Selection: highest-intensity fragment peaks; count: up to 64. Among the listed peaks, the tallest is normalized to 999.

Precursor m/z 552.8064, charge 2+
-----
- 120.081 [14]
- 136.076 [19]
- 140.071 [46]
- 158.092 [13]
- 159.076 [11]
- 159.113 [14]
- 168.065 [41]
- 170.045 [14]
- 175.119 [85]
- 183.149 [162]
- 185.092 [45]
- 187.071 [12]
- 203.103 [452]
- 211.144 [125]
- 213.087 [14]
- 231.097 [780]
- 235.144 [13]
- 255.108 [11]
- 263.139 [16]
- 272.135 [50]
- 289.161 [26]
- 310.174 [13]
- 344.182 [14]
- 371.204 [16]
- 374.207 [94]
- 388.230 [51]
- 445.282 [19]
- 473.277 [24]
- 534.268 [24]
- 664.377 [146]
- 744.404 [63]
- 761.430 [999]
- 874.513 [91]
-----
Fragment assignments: [(175.119, "y_1"), (289.161, "y_2"), (388.230, "y_3"), (664.377, "y_5"), (761.430, "y_6"), (874.513, "y_7"), (231.097, "b_2"), (344.182, "b_3"), (158.092, "y_1-NH3"), (272.135, "y_2-NH3"), (371.204, "y_3-NH3"), (534.268, "y_4-NH3"), (744.404, "y_6-NH3"), (213.087, "b_2-H2O"), (203.103, "a_2"), (183.149, "int(IP-CO)"), (211.144, "int(IP)"), (235.144, "int(YV-CO)"), (263.139, "int(YV)"), (374.207, "int(PLY)"), (473.277, "int(PLYV)"), (136.076, "Y immonium")]
ID: TEIPLYVNR [0.99]
Modified residues: none; Chemical formula: C50H81N13O15; Monoisotopic mass: 1103.5975 Da; Error: +0.7 ppm; Share of listed intensity explained: 93%; Cleavages seen: 6 of 8; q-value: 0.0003; Observed mass: 1103.598 Da; Stretches of unproven order: T1-E2, L5-Y6

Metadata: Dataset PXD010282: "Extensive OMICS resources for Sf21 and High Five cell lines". Species in the dataset: Spodoptera frugiperda and Trichoplusia ni. Conditions of this sample: strain: Sf21; material: cells; extract: tryptic peptides, high pH reversed-phase prefractionated; method: MaxQuant Andromeda peak list, HCD FTMS. The sample was digested using trypsin. Note that fragments of known charge are reported as if singly charged.